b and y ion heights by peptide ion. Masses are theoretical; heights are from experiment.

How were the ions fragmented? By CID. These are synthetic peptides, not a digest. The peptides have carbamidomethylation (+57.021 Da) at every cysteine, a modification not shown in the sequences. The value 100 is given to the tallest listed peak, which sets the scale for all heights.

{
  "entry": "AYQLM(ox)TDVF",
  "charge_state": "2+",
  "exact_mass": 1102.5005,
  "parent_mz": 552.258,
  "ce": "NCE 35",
  "peakList": [[166.086,31,"y_1"],[235.108,6,"b_2"],[265.155,9,"y_2"],[363.166,12,"b_3"],[380.182,3,"y_3"],[476.250,11,"b_4"],[481.229,32,"y_4"],[623.286,41,"b_5"],[628.265,12,"y_5"],[724.333,7,"b_6"],[741.349,7,"y_6"],[839.360,13,"b_7"],[869.407,3,"y_7"],[938.429,100,"b_8"]]
}

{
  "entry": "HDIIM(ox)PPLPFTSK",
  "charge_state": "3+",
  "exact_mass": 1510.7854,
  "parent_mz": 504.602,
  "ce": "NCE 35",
  "peakList": [[240.134,2,"b_4^2"],[253.093,2,"b_2"],[290.160,3,"y_5^2"],[313.652,79,"b_5^2"],[362.178,6,"b_6^2"],[366.177,4,"b_3"],[395.229,1,"y_7^2"],[410.705,10,"b_7^2"],[443.755,100,"y_8^2"],[467.247,19,"b_8^2"],[479.261,57,"b_4"],[482.261,1,"y_4"],[517.273,8,"y_9^2"],[579.314,38,"y_5"],[626.297,75,"b_5"],[692.398,2,"y_6"],[789.451,14,"y_7"],[886.503,61,"y_8"],[933.486,3,"b_8"]]
}

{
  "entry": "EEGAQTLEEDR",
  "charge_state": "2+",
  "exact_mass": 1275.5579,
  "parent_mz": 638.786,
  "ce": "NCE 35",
  "peakList": [[259.092,4,"b_2"],[290.146,15,"y_2"],[316.114,3,"b_3"],[331.161,1,"y_5^2"],[387.151,4,"b_4"],[419.188,45,"y_3"],[445.714,7,"y_7^2"],[481.233,5,"y_8^2"],[509.744,14,"y_9^2"],[515.210,5,"b_5"],[548.231,100,"y_4"],[574.265,11,"y_10^2"],[616.257,31,"b_6"],[661.315,53,"y_5"],[729.341,8,"b_7"],[762.363,80,"y_6"],[858.384,6,"b_8"],[890.421,36,"y_7"],[961.458,5,"y_8"],[987.427,6,"b_9"],[1018.480,28,"y_9"],[1102.453,9,"b_10"],[1147.523,5,"y_10"]]
}

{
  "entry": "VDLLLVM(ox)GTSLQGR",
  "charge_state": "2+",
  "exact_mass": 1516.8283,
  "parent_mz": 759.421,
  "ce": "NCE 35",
  "peakList": [[232.140,13,"y_2"],[328.187,13,"b_3"],[360.199,32,"y_3"],[441.271,21,"b_4"],[473.283,28,"y_4"],[482.748,3,"y_9^2"],[539.290,8,"y_10^2"],[554.355,42,"b_5"],[560.315,59,"y_5"],[595.832,17,"y_11^2"],[652.374,18,"y_12^2"],[653.423,50,"b_6"],[661.363,18,"y_6"],[709.887,3,"y_13^2"],[718.384,86,"y_7"],[800.459,47,"b_7"],[857.480,14,"b_8"],[865.420,100,"y_8"],[958.528,28,"b_9"],[964.488,83,"y_9"],[1045.560,12,"b_10"],[1077.572,59,"y_10"],[1158.644,15,"b_11"],[1190.656,4,"y_11"],[1286.702,29,"b_12"],[1343.724,6,"b_13"]]
}

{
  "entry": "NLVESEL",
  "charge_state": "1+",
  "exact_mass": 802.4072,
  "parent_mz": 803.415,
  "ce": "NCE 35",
  "peakList": [[327.203,17,"b_3"],[348.177,3,"y_3"],[456.245,34,"b_4"],[477.219,23,"y_4"],[543.277,19,"b_5"],[576.288,17,"y_5"],[672.320,100,"b_6"],[689.372,2,"y_6"]]
}

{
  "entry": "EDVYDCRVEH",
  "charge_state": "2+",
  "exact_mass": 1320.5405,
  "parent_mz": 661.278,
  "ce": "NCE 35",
  "peakList": [[245.077,4,"b_2"],[285.119,3,"y_2"],[344.145,4,"b_3"],[350.663,7,"y_5^2"],[384.188,4,"y_3"],[408.177,2,"y_6^2"],[469.687,1,"b_7^2"],[489.709,18,"y_7^2"],[539.243,100,"y_8^2"],[583.743,6,"b_9^2"],[596.756,36,"y_9^2"],[622.235,28,"b_5"],[700.320,29,"y_5"],[815.346,22,"y_6"],[938.367,6,"b_7"],[978.410,27,"y_7"],[1037.436,8,"b_8"],[1077.478,2,"y_8"],[1166.478,40,"b_9"]]
}

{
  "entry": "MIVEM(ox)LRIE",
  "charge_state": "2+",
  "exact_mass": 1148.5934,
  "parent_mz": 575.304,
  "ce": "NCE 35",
  "peakList": [[245.132,32,"b_2"],[261.145,23,"y_2"],[265.668,1,"y_4^2"],[339.186,2,"y_5^2"],[344.200,10,"b_3"],[403.707,3,"y_6^2"],[417.246,28,"y_3"],[445.235,33,"b_7^2"],[453.242,40,"y_7^2"],[473.243,9,"b_4"],[501.777,41,"b_8^2"],[509.784,100,"y_8^2"],[530.330,26,"y_4"],[620.278,9,"b_5"],[677.365,14,"y_5"],[733.362,13,"b_6"],[806.408,37,"y_6"],[889.463,50,"b_7"],[905.476,75,"y_7"],[1002.547,11,"b_8"],[1018.560,11,"y_8"]]
}